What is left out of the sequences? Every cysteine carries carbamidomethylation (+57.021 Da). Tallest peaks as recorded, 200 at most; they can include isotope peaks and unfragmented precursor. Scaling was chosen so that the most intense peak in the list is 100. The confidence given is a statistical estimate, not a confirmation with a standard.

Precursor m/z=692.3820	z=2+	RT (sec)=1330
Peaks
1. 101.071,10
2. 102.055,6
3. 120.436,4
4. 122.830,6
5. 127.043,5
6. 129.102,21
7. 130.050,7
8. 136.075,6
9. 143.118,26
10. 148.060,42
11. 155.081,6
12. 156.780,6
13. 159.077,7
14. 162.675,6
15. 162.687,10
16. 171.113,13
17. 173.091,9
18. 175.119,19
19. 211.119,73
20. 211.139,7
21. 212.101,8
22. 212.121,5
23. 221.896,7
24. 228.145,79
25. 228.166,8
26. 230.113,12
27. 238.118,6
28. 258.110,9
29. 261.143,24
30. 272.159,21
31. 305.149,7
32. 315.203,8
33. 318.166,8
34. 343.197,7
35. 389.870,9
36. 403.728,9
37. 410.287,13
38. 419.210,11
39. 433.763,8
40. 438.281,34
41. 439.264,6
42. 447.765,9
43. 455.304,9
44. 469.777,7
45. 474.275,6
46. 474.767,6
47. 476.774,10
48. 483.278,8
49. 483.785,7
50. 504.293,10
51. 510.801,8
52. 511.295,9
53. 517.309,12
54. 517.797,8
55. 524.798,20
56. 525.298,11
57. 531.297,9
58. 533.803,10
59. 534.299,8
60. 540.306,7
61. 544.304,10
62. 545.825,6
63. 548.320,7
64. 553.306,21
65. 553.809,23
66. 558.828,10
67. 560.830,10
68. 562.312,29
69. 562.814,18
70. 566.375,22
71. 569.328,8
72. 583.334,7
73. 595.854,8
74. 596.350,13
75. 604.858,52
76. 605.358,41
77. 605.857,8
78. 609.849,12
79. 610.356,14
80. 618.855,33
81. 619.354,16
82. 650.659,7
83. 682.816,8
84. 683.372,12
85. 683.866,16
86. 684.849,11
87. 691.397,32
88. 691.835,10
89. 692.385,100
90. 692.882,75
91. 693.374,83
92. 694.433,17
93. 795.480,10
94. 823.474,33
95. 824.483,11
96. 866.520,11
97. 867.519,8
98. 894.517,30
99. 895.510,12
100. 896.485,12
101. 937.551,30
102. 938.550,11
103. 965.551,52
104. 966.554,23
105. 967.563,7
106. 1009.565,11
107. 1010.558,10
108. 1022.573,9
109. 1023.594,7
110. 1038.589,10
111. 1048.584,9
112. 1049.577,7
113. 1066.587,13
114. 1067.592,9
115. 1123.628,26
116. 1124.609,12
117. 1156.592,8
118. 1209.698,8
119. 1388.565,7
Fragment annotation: 148.060 y1+ +E, 261.143 y2+ +L, 318.166 y3+ +G, 419.210 y4+ +T, 228.145 b2+ +AR, 438.281 b4+ +PL, 566.375 b5+ +K, 694.433 b6+ +Q, 823.474 b7+ +E, 894.517 b8+ +A, 447.765 b8++, 965.551 b9+ +A, 483.278 b9++, 1066.587 b10+ +T, 533.803 b10++, 1123.628 b11+ +G, 562.312 b11++, 618.855 b12++ +L, 130.050 y1-H2O+, 211.119 b2-NH3+, 403.728 b7-NH3++, 474.275 b9-H2O++, 474.767 b9-NH3++, 1048.584 b10-H2O+, 524.798 b10-H2O++, 553.306 b11-H2O++, 609.849 b12-H2O++, 410.287 a4+, 795.480 a7+, 866.520 a8+, 937.551 a9+, 683.372 parent-H2O++, 683.866 parent-NH3++, 692.385 parent++, 143.118 int(GL-CO), 155.081 int(AT-H2O), 159.077 int(TG), 171.113 int(GL), 173.091 int(AT), 212.101 int(ATG-H2O), 230.113 int(ATG), 258.110 int(QE), 272.159 int(TGL), 343.197 int(ATGL), 101.071 Imm-Q, 102.055 Imm-E, 212.121 b2-NH3+ 13C, 525.298 b10-H2O++ 13C, 553.809 b11-H2O++ 13C, 562.814 b11++ 13C, 610.356 b12-H2O++ 13C, 619.354 b12++ 13C, 692.882 parent++ 13C, 824.483 b7+ 13C, 867.519 a8+ 13C, 938.550 a9+ 13C, 966.554 b9+ 13C, 967.563 b9+ 13C2, 1067.592 b10+ 13C
Best hit: ARPLKQEAATGLE (confidence 0.99)
Mods: none; Formula: C59H102N18O20; Precursor error: -1.7 ppm; Source protein: Zinc finger protein 48 (ZNF48, Q96MX3); Position in protein: 606-618; Order taken from the database: A1-R2, P3-L4

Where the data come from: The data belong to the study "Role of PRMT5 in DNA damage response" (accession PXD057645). The sample derives from Homo sapiens. Protease used: trypsin. Instrument used: Orbitrap Exploris 240. Fragmentation used: HCD.